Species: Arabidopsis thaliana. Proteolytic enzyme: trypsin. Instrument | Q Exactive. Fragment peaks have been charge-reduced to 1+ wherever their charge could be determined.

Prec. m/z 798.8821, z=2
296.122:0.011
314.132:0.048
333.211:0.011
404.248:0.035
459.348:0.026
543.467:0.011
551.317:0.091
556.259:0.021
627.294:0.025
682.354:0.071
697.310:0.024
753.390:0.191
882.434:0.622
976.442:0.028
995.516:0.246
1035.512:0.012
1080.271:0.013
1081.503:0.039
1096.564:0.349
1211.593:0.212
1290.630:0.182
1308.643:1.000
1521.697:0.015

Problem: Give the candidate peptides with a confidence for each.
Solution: SSNPDTIEAMFASVK - 0.99

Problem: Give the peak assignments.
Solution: 333.211 = y3, 404.248 = y4, 551.317 = y5, 682.354 = y6, 753.390 = y7, 882.434 = y8, 995.516 = y9, 1096.564 = y10, 1211.593 = y11, 1308.643 = y12, 1290.630 = y12-18, 697.310 = b7-18, 296.122 = int. PDT-18, 314.132 = int. PDT, 556.259 = int. PDTIE, 627.294 = int. PDTIEA